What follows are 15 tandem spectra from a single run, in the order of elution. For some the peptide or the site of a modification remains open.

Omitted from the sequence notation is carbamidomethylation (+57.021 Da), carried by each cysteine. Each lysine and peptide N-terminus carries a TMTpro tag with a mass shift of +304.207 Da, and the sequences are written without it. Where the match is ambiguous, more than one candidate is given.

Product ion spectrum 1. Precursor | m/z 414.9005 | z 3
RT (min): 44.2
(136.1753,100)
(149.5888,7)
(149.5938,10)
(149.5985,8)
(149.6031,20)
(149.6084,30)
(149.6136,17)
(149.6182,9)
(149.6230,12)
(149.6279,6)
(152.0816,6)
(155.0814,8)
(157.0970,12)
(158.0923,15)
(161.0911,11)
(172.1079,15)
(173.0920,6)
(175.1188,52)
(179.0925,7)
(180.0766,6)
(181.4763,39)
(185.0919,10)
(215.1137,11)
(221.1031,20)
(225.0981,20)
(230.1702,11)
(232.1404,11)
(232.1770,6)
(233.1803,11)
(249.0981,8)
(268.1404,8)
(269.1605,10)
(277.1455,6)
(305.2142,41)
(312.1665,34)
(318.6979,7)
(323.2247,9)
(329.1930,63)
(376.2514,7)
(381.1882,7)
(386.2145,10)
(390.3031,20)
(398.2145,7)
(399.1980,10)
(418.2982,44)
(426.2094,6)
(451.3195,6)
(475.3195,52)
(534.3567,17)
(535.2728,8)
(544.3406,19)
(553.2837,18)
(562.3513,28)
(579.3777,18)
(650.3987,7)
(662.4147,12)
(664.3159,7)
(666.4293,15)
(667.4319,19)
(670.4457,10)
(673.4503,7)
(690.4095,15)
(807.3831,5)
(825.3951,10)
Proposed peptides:
* LGSQHSPGR | confident, 99%
Mods: only the fixed ones
What each peak is: 175.12 = y1, 232.14 = y2, 329.19 = y3, 553.28 = y5, 277.15 = y5(2+), 825.40 = y8, 418.30 = b1, 475.32 = b2, 562.35 = b3, 690.41 = b4, 158.09 = y1-NH3, 215.11 = y2-NH3, 312.17 = y3-NH3, 398.21 = y4-H2O, 399.20 = y4-NH3, 535.27 = y5-H2O, 268.14 = y5-H2O(2+), 664.32 = y6-NH3, 807.38 = y8-H2O, 544.34 = b3-H2O, 390.30 = a1, 534.36 = a3, 662.41 = a4, 155.08 = int(PG), 157.10 = int(SP-CO), 185.09 = int(SP), 225.10 = int(HS), 305.21 = cleaved tag

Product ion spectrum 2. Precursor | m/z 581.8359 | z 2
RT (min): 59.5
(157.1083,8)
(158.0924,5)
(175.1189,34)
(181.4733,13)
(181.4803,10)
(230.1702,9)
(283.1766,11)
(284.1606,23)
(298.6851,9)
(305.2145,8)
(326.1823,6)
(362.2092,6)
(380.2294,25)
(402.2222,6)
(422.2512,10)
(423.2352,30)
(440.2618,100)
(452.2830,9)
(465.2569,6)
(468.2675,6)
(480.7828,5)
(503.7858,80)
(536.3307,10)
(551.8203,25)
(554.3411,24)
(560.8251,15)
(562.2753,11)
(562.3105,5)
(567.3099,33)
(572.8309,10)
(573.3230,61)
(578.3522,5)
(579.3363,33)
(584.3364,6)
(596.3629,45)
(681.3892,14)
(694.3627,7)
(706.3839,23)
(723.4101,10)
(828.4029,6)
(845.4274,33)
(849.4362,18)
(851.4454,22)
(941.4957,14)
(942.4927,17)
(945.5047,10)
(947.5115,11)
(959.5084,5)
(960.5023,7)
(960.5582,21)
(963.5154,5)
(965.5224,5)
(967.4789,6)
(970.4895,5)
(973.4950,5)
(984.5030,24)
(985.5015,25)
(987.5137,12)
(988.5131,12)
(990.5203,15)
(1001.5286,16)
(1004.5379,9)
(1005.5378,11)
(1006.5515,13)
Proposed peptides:
* FDRPPAR | fairly confident, 85%
* anything else | doubtful, 15%
Mods: only the fixed ones
What each peak is: 175.12 = y1, 440.26 = y4, 596.36 = y5, 298.69 = y5(2+), 452.28 = b1, 567.31 = b2, 723.41 = b3, 157.11 = y1-H2O, 158.09 = y1-NH3, 326.18 = y3-NH3, 422.25 = y4-H2O, 423.24 = y4-NH3, 579.34 = y5-NH3, 694.36 = y6-NH3, 706.38 = b3-NH3, 402.22 = b4-NH3(2+), 572.83 = p-H2O(2+), 573.32 = p-NH3(2+), 305.21 = cleaved tag

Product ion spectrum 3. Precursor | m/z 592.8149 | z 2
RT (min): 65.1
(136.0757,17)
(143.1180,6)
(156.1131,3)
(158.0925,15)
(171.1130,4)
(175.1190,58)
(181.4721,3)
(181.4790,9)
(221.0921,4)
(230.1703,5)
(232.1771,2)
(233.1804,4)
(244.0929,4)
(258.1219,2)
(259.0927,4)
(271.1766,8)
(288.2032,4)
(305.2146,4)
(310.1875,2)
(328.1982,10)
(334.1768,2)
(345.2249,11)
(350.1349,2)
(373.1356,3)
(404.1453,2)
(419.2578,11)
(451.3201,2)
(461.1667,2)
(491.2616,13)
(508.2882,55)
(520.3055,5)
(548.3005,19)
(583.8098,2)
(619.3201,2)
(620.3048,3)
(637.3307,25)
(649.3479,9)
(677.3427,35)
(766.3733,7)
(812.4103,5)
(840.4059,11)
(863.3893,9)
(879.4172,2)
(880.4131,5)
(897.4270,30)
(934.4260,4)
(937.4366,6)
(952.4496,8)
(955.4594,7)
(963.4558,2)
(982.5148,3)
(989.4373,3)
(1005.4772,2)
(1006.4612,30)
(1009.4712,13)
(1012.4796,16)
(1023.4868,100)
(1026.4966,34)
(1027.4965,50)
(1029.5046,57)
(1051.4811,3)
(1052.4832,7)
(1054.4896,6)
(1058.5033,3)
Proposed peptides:
* NEEYGLR | confident, 99%
Mods: only the fixed ones
What each peak is: 175.12 = y1, 288.20 = y2, 345.22 = y3, 508.29 = y4, 637.33 = y5, 766.37 = y6, 419.26 = b1, 548.30 = b2, 677.34 = b3, 840.41 = b4, 897.43 = b5, 158.09 = y1-NH3, 271.18 = y2-NH3, 328.20 = y3-NH3, 491.26 = y4-NH3, 619.32 = y5-H2O, 620.30 = y5-NH3, 879.42 = b5-H2O, 520.31 = a2, 649.35 = a3, 812.41 = a4, 583.81 = p-H2O(2+), 143.12 = int(GL-CO), 171.11 = int(GL), 221.09 = int(YG), 259.09 = int(EE), 334.18 = int(YGL), 350.13 = int(EYG), 136.08 = immonium Y, 305.21 = cleaved tag

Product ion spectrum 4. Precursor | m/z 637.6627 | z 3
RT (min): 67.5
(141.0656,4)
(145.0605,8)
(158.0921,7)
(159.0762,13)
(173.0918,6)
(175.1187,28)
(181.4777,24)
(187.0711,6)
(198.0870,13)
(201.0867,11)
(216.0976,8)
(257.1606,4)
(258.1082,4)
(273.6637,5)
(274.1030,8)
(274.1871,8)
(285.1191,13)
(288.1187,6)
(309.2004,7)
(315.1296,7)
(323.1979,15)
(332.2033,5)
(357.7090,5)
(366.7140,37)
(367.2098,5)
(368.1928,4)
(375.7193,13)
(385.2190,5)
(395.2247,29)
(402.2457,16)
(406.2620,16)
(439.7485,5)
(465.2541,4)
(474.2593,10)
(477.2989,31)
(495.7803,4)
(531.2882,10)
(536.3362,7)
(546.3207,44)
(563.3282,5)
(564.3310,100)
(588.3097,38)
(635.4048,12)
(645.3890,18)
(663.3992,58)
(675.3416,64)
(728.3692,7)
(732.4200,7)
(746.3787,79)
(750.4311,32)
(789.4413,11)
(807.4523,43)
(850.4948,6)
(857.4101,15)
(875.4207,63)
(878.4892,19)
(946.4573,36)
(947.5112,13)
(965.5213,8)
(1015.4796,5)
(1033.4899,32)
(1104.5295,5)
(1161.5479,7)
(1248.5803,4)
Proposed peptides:
* TASVSGASAEASGEQVR | confident, 99%
Mods: only the fixed ones
What each peak is: 175.12 = y1, 274.19 = y2, 402.25 = y3, 531.29 = y4, 588.31 = y5, 675.34 = y6, 746.38 = y7, 875.42 = y8, 946.46 = y9, 1033.49 = y10, 1104.53 = y11, 1161.55 = y12, 1248.58 = y13, 406.26 = b1, 477.30 = b2, 564.33 = b3, 663.40 = b4, 750.43 = b5, 807.45 = b6, 878.49 = b7, 965.52 = b8, 158.09 = y1-NH3, 257.16 = y2-NH3, 385.22 = y3-NH3, 728.37 = y7-H2O, 857.41 = y8-H2O, 1015.48 = y10-H2O, 546.32 = b3-H2O, 645.39 = b4-H2O, 732.42 = b5-H2O, 789.44 = b6-H2O, 947.51 = b8-H2O, 536.34 = a3, 635.40 = a4, 850.49 = a7, 141.07 = int(AS-H2O), 145.06 = int(SG), 159.08 = int(AS), 173.09 = int(AE-CO), 187.07 = int(GE), 198.09 = int(SGA-H2O), 201.09 = int(AE), 216.10 = int(SGA), 258.11 = int(EQ), 274.10 = int(SGE), 288.12 = int(SAE), 315.13 = int(GEQ)

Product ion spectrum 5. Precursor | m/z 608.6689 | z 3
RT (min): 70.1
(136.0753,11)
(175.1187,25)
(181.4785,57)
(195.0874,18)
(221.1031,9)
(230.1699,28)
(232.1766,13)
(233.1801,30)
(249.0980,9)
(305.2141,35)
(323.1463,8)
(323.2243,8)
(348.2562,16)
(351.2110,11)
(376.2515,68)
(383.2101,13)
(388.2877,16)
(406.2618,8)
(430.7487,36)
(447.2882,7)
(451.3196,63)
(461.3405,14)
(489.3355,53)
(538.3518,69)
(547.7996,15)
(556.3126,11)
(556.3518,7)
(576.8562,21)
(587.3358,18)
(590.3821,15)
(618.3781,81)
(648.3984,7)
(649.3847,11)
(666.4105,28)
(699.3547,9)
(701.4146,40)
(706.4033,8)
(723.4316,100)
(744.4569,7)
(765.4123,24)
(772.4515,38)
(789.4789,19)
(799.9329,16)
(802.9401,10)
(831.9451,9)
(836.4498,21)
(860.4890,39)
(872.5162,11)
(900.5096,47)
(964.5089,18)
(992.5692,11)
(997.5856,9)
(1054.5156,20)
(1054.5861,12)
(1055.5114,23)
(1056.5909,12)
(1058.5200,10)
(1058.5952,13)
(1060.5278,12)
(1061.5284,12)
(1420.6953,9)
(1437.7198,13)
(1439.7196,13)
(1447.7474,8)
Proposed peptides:
* AIEM(+15.99)AQHGQSK | confident, 99%
Mods: oxidation on M4
What each peak is: 451.32 = y1, 538.35 = y2, 666.41 = y3, 723.43 = y4, 860.49 = y5, 430.75 = y5(2+), 376.25 = b1, 489.34 = b2, 618.38 = b3, 765.41 = b4, 836.45 = b5, 964.51 = b6, 648.40 = y3-H2O, 649.38 = y3-NH3, 706.40 = y4-NH3, 701.41 = b4-CH4SO, 772.45 = b5-CH4SO, 900.51 = b6-CH4SO, 348.26 = a1, 461.34 = a2, 590.38 = a3, 587.34 = p-CH4SO(3+), 195.09 = int(HG), 323.15 = int(QHG), 305.21 = cleaved tag

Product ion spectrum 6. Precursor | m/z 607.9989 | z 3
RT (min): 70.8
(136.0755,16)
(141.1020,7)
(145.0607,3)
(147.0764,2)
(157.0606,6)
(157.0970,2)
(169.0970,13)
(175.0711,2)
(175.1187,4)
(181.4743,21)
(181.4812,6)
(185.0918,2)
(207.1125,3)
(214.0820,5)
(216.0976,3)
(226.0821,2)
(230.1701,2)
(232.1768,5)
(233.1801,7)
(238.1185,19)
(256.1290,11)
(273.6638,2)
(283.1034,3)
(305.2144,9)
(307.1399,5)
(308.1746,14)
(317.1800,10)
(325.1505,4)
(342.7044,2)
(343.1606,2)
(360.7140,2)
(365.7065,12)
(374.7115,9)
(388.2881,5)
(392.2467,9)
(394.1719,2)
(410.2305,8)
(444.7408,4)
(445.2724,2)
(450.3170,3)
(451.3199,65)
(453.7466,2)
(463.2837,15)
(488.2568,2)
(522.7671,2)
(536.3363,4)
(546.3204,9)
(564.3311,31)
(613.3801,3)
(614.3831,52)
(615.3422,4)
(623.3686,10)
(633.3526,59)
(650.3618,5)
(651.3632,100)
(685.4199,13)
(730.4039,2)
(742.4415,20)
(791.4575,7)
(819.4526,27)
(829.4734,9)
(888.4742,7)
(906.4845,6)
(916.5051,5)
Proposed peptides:
* SATSPASSSGAYK | confident, 99%
Mods: only the fixed ones
What each peak is: 451.32 = y1, 614.38 = y2, 685.42 = y3, 742.44 = y4, 829.47 = y5, 916.51 = y6, 392.25 = b1, 463.28 = b2, 564.33 = b3, 651.36 = b4, 819.45 = b6, 906.48 = b7, 445.27 = b2-H2O, 546.32 = b3-H2O, 633.35 = b4-H2O, 730.40 = b5-H2O, 888.47 = b7-H2O, 536.34 = a3, 623.37 = a4, 791.46 = a6, 141.10 = int(PA-CO), 145.06 = int(SG), 147.08 = int(SS-CO), 157.06 = int(SS-H2O), 157.10 = int(SP-CO), 169.10 = int(PA), 175.07 = int(SS), 185.09 = int(SP), 216.10 = int(SGA), 238.12 = int(SPA-H2O), 256.13 = int(SPA), 343.16 = int(SPAS), 136.08 = immonium Y, 305.21 = cleaved tag

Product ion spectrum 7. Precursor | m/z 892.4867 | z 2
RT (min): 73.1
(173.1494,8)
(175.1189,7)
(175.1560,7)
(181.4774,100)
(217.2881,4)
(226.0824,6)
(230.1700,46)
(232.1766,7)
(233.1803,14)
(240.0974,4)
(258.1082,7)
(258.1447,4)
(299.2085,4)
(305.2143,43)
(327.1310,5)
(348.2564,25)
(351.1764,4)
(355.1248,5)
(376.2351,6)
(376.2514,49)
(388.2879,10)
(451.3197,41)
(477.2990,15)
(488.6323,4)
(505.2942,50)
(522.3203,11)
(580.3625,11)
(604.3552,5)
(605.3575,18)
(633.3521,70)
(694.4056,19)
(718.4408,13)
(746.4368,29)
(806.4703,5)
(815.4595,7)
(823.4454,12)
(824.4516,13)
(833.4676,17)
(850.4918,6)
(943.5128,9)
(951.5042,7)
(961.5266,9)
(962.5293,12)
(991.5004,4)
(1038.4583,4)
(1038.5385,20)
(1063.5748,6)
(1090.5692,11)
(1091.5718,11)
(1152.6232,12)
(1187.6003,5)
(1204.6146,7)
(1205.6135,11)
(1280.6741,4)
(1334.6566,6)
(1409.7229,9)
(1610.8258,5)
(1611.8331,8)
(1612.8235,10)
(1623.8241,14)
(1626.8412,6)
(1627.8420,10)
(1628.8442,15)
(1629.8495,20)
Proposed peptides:
* AEQLSQENEK | confident, 99%
Mods: only the fixed ones
What each peak is: 451.32 = y1, 580.36 = y2, 694.41 = y3, 823.45 = y4, 951.50 = y5, 1038.54 = y6, 376.25 = b1, 505.29 = b2, 633.35 = b3, 746.44 = b4, 833.47 = b5, 961.53 = b6, 1090.57 = b7, 1204.61 = b8, 815.46 = b5-H2O, 943.51 = b6-H2O, 348.26 = a1, 477.30 = a2, 605.36 = a3, 718.44 = a4, 240.10 = int(EQ-H2O), 258.11 = int(EQ), 305.21 = cleaved tag, 1091.57 = b7 iso1, 1205.61 = b8 iso1

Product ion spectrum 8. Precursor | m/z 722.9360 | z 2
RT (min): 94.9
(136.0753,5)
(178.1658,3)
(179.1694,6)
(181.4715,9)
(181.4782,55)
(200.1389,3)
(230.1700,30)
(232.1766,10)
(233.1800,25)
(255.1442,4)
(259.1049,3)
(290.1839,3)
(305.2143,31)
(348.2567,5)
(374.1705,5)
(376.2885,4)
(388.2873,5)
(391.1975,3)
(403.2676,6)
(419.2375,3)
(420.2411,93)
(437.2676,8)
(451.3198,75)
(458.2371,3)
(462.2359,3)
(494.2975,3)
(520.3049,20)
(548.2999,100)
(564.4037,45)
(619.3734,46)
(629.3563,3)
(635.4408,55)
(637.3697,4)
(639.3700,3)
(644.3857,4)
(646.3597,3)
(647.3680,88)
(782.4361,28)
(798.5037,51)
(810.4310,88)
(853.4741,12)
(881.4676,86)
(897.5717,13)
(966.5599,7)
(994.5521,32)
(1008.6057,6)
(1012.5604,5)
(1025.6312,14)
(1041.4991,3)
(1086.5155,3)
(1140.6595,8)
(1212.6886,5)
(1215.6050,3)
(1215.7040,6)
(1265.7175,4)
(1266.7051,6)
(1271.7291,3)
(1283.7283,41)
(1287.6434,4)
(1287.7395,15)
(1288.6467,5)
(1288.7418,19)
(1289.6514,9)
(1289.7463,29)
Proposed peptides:
* DQVYALK | confident, 99%
Mods: only the fixed ones
What each peak is: 451.32 = y1, 564.40 = y2, 635.44 = y3, 798.50 = y4, 897.57 = y5, 1025.63 = y6, 420.24 = b1, 548.30 = b2, 647.37 = b3, 810.43 = b4, 881.47 = b5, 994.55 = b6, 1008.61 = y6-NH3, 629.36 = b3-H2O, 520.30 = a2, 619.37 = a3, 782.44 = a4, 853.47 = a5, 966.56 = a6, 391.20 = int(QVY), 462.24 = int(QVYA), 136.08 = immonium Y, 305.21 = cleaved tag

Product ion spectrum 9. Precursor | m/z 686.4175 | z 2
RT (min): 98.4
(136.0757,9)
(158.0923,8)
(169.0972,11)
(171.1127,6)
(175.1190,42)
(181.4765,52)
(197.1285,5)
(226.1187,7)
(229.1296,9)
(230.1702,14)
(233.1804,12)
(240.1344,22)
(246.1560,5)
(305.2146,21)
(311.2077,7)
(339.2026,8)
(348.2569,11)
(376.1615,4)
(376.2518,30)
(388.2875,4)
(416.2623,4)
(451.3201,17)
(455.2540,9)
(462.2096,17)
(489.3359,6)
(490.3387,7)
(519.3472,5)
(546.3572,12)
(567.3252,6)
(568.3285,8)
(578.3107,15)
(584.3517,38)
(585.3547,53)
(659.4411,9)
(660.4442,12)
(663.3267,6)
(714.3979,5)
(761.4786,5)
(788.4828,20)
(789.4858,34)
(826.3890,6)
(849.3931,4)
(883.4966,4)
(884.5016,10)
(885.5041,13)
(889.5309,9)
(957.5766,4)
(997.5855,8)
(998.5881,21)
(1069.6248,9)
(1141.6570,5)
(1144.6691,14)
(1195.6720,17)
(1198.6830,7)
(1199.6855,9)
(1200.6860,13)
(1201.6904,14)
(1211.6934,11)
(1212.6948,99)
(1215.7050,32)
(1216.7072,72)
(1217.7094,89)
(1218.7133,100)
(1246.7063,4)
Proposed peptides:
* ALGLEPAAVAR | confident, 99%
Mods: only the fixed ones
What each peak is: 175.12 = y1, 246.16 = y2, 416.26 = y4, 584.35 = y6, 883.50 = y9, 376.25 = b1, 489.34 = b2, 546.36 = b3, 659.44 = b4, 788.48 = b5, 158.09 = y1-NH3, 229.13 = y2-NH3, 567.33 = y6-NH3, 348.26 = a1, 305.21 = cleaved tag

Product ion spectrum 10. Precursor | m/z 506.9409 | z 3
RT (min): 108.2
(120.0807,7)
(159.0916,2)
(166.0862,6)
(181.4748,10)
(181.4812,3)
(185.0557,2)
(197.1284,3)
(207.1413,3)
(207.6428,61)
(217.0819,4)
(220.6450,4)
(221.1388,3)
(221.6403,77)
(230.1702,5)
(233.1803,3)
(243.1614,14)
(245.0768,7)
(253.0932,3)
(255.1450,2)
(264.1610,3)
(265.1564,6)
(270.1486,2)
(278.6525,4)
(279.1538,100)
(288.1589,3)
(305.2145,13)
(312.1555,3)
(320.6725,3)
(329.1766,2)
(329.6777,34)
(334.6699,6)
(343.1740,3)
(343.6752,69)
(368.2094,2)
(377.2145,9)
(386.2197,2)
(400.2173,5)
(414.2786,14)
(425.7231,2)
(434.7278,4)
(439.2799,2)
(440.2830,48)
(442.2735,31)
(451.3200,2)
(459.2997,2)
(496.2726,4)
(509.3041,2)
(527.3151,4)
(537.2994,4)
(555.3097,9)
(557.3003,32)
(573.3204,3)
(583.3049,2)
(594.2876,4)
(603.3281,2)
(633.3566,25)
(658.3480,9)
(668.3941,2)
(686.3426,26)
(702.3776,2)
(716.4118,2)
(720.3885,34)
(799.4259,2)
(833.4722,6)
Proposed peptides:
* NVDTVEIPDGR | tentative, 45%
* anything else | tentative, 55%
What each peak is: 557.30 = y5, 279.15 = y5(2+), 686.34 = y6, 343.68 = y6(2+), 833.47 = b5, 270.15 = y5-H2O(2+), 334.67 = y6-H2O(2+), 434.73 = y8-H2O(2+), 305.21 = cleaved tag

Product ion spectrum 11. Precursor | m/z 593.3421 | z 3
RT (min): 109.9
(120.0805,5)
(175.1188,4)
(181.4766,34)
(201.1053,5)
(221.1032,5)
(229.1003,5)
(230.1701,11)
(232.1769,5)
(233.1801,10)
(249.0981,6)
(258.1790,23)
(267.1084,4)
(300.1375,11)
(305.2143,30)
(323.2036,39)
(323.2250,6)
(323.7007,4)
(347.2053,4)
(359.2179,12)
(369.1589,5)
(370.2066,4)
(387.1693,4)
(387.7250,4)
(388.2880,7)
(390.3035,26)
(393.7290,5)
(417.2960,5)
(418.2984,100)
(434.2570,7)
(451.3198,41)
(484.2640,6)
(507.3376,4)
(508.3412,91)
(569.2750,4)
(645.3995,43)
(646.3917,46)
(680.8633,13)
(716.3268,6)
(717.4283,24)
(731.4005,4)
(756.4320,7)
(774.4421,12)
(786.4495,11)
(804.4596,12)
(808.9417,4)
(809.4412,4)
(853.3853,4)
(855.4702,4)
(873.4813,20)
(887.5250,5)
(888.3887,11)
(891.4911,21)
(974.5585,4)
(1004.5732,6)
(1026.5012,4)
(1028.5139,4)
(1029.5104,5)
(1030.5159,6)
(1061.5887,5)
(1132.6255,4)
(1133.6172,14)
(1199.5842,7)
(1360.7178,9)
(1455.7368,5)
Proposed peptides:
* LPMASSLEHGK | confident, 99%
Mods: only the fixed ones
What each peak is: 451.32 = y1, 508.34 = y2, 645.40 = y3, 323.20 = y3(2+), 774.44 = y4, 387.73 = y4(2+), 887.53 = y5, 974.56 = y6, 1061.59 = y7, 1132.63 = y8, 1360.72 = y10, 680.86 = y10(2+), 418.30 = b1, 646.39 = b3, 717.43 = b4, 804.46 = b5, 891.49 = b6, 1004.57 = b7, 1133.62 = b8, 756.43 = y4-H2O, 786.45 = b5-H2O, 873.48 = b6-H2O, 390.30 = a1, 201.11 = int(PM-CO), 229.10 = int(PM), 249.10 = int(EH-H2O), 267.11 = int(EH), 300.14 = int(PMA), 387.17 = int(PMAS), 305.21 = cleaved tag

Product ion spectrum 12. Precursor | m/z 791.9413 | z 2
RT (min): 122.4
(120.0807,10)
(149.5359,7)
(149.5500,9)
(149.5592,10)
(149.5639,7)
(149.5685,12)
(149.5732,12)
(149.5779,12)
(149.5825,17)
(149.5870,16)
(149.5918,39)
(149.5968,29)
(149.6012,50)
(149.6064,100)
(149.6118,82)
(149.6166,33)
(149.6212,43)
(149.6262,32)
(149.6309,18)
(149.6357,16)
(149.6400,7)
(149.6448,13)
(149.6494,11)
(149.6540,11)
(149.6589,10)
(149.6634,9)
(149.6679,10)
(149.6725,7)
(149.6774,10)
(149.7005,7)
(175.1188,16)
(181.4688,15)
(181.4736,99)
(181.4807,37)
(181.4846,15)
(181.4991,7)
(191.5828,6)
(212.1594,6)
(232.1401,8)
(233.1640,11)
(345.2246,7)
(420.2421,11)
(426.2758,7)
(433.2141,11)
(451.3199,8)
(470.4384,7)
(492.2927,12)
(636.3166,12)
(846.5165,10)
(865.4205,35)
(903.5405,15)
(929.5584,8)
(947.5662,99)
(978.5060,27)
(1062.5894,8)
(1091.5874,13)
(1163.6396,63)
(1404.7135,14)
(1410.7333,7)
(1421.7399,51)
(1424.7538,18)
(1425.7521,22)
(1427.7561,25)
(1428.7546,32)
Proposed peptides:
* DTDTGALLFIGR | confident, 99%
Mods: only the fixed ones
What each peak is: 175.12 = y1, 232.14 = y2, 345.22 = y3, 492.29 = y4, 846.52 = y8, 947.57 = y9, 1062.59 = y10, 1163.64 = y11, 420.24 = b1, 636.32 = b3, 865.42 = b6, 978.51 = b7, 1091.59 = b8, 929.56 = y9-H2O, 120.08 = immonium F

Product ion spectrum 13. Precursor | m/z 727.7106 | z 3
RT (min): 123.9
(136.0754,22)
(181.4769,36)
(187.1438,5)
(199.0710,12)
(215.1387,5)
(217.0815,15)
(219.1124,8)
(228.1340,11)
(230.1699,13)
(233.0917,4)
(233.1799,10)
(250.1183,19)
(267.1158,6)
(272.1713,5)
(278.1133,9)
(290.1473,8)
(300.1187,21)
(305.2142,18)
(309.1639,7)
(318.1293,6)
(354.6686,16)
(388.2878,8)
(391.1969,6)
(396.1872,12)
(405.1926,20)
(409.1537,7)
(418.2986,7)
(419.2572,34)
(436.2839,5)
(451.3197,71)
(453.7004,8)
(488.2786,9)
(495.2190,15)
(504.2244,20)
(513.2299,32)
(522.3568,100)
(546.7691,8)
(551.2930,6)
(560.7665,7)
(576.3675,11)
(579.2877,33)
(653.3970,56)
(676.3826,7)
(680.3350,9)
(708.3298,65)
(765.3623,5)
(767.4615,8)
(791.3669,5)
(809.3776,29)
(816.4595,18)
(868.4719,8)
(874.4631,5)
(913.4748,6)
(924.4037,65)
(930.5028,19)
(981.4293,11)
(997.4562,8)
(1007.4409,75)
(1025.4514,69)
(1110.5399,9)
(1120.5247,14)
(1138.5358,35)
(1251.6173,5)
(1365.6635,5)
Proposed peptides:
* NCETDTLINYMAK | confident, 99%
Mods: only the fixed ones
What each peak is: 451.32 = y1, 522.36 = y2, 653.40 = y3, 816.46 = y4, 930.50 = y5, 419.26 = b1, 579.29 = b2, 708.33 = b3, 809.38 = b4, 924.40 = b5, 1025.45 = b6, 1138.54 = b7, 1251.62 = b8, 1365.66 = b9, 913.47 = y5-NH3, 791.37 = b4-H2O, 1007.44 = b6-H2O, 1120.52 = b7-H2O, 551.29 = a2, 680.34 = a3, 997.46 = a6, 1110.54 = a7, 187.14 = int(TL-CO), 199.07 = int(TD-H2O), 215.14 = int(TL), 217.08 = int(TD), 228.13 = int(IN), 250.12 = int(NY-CO), 278.11 = int(NY), 300.12 = int(TDT-H2O), 318.13 = int(TDT), 391.20 = int(INY), 409.15 = int(NYM), 136.08 = immonium Y, 305.21 = cleaved tag

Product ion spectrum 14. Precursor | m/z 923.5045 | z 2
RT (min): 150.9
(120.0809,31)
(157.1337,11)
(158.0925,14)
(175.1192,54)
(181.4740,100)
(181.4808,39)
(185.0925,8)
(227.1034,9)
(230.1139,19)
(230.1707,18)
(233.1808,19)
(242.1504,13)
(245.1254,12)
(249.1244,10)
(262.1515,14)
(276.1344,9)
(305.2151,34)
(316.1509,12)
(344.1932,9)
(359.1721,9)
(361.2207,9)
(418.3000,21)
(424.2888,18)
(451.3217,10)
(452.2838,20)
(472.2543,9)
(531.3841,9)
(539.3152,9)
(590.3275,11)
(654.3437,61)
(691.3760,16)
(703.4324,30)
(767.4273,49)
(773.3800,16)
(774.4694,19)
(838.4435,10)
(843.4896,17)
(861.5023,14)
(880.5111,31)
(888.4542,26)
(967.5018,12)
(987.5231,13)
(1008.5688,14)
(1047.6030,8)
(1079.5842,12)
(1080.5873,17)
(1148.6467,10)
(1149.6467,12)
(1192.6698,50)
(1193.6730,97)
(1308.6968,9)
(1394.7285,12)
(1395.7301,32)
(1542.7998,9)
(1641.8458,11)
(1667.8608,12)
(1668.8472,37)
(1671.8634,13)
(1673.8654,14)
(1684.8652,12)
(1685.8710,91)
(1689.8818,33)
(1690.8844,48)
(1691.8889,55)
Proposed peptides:
* FSDLLQFTTQVSR | confident, 99%
Mods: only the fixed ones
What each peak is: 175.12 = y1, 262.15 = y2, 361.22 = y3, 590.33 = y5, 691.38 = y6, 838.44 = y7, 1079.58 = y9, 1192.67 = y10, 1394.73 = y12, 452.28 = b1, 539.32 = b2, 654.34 = b3, 767.43 = b4, 880.51 = b5, 1008.57 = b6, 158.09 = y1-NH3, 245.13 = y2-NH3, 344.19 = y3-NH3, 472.25 = y4-NH3, 424.29 = a1, 316.15 = int(SDL), 120.08 = immonium F, 305.22 = cleaved tag

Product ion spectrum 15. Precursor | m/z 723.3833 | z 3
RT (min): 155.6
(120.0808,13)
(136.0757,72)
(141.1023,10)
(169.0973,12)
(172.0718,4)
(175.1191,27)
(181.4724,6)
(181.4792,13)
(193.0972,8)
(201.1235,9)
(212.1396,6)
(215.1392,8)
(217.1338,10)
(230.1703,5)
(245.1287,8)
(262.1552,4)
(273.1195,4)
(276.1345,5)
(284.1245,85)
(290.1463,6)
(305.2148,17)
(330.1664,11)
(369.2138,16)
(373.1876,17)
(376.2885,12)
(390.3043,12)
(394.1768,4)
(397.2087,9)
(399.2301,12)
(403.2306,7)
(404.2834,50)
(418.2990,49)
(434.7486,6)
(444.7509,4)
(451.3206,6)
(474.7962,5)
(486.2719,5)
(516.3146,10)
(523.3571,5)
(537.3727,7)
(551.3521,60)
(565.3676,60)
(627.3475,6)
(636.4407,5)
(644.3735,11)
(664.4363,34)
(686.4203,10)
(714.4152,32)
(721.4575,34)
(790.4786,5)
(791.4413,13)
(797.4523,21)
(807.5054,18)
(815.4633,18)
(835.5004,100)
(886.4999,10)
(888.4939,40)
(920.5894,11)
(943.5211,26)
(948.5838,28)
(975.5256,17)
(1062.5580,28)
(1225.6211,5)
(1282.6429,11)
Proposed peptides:
* VFYTAGYSSPFQLLDR | confident, 99%
Mods: only the fixed ones
What each peak is: 175.12 = y1, 290.15 = y2, 403.23 = y3, 516.31 = y4, 644.37 = y5, 791.44 = y6, 888.49 = y7, 444.75 = y7(2+), 975.53 = y8, 1062.56 = y9, 1225.62 = y10, 1282.64 = y11, 404.28 = b1, 551.35 = b2, 714.42 = b3, 815.46 = b4, 886.50 = b5, 943.52 = b6, 273.12 = y2-NH3, 627.35 = y5-NH3, 797.45 = b4-H2O, 376.29 = a1, 523.36 = a2, 686.42 = a3, 217.13 = int(PF-CO), 245.13 = int(PF), 276.13 = int(FQ), 373.19 = int(PFQ), 486.27 = int(PFQL), 120.08 = immonium F, 136.08 = immonium Y, 305.21 = cleaved tag

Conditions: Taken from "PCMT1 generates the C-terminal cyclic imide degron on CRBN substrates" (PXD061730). Species in the dataset: Homo sapiens and Mus musculus. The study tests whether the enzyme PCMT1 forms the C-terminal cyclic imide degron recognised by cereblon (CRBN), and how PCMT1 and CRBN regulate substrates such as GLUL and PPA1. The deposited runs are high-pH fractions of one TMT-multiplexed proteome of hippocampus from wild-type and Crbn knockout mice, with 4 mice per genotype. The sample: run type: fraction series; material: hippocampus; tmt channels: wild type and Crbn knockout mice (4 each); fraction: 10. Digestion was done with trypsin. The fragmentation method was HCD, and the measurements were made on Orbitrap Eclipse.